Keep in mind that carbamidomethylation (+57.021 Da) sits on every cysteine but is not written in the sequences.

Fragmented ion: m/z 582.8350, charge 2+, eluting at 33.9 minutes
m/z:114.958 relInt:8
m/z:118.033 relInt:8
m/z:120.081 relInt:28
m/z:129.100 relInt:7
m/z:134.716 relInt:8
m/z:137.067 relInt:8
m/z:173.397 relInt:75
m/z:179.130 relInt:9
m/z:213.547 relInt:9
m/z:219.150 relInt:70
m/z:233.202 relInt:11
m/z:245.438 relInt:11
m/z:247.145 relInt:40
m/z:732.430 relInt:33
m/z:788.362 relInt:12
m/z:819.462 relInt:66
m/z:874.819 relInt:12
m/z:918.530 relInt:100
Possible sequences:
1) FVVSGLTSGAVK [fairly confident, 90%]
Mods: none; Molecular formula: C53H89N13O16; Theoretical neutral mass: 1163.6550 Da; Mass error: +0.4 ppm; Matched intensity: 65%; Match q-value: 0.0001; Taxon: Ferrimicrobium acidiphilum
Peak annotations: y8 = 732.430 | y9 = 819.462 | y10 = 918.530 | b2 = 247.145 | a2 = 219.150 | F immonium = 120.081

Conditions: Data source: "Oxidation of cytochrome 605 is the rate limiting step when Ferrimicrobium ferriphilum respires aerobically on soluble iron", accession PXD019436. This one is from Ferrimicrobium acidiphilum DSM 19497. Recorded for this sample: run type: fraction series; strain: DSM 19497; material: cells; fraction: basic reverse phase fraction 02. For digestion, trypsin was used. The instrument was Orbitrap Fusion, and the fragmentation method was HCD.